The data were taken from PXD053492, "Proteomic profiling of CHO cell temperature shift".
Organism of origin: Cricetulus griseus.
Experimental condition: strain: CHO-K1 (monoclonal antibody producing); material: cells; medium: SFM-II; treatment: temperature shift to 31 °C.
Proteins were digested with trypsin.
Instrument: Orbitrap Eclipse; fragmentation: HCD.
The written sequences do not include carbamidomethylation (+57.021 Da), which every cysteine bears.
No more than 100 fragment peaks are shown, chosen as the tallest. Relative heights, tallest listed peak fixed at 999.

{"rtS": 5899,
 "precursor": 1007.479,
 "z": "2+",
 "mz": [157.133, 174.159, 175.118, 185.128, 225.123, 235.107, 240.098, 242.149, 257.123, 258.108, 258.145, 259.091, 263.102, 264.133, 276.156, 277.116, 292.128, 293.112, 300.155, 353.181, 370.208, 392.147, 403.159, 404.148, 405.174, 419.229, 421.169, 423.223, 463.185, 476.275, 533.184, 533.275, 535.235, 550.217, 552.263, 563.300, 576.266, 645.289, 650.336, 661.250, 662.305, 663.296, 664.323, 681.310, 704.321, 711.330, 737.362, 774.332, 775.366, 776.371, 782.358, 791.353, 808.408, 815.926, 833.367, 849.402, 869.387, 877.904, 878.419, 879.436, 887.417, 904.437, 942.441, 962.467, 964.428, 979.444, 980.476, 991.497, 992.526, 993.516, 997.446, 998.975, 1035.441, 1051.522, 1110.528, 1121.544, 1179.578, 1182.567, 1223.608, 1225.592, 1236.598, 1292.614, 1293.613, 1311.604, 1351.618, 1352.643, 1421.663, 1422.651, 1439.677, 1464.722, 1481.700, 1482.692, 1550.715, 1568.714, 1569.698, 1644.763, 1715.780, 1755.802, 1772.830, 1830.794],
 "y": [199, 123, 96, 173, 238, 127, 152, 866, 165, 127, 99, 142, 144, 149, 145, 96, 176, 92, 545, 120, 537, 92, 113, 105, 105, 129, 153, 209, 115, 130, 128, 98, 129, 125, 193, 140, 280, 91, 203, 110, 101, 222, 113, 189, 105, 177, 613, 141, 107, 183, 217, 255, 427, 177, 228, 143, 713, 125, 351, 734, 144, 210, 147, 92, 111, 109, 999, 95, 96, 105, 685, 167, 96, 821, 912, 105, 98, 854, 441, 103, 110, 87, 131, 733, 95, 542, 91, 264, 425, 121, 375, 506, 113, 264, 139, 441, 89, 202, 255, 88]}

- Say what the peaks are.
  y2 +EK	276.156
y3 +F	423.223
y4 +E	552.263
y5 +E	681.310
y6 +T	782.358
y7 +S	869.387
y8 +Q	997.446
y9 +I	1110.528
y10 +I	1223.608
y11 +E	1352.643
y12 +E	1481.700
y13 +Y	1644.763
y14 +Q	1772.830
b2 +LQ	242.149
b3 +Q	370.208
b4 +Y	533.275
b5 +E	662.305
b6 +E	791.353
b7 +I	904.437
y2-H2O	258.145
y4-NH3	535.235
y5-H2O	663.296
y8-H2O	979.444
y14-NH3	1755.802
y14-H2O²⁺	877.904
y15-NH3²⁺	942.441
b2-NH3	225.123
b3-NH3	353.181
b5-NH3	645.289
b6-NH3	774.332
b7-NH3	887.417
p-NH3²⁺	998.975
internal QQ	257.123
internal EE	259.091
internal QY-CO	264.133
internal EF	277.116
internal QY	292.128
internal YE	293.112
internal QYE-H2O	403.159
internal QYE	421.169
internal QYEE	550.217
y12 isotope	1482.692

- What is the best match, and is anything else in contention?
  {"LQQYEEIIQSTEEFEK": "99%"}

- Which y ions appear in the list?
  y2, y3, y4, y5, y6, y7, y8, y9, y10, y11, y12, y13 and y14.

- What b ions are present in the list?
  b2, b3, b4, b5, b6 and b7.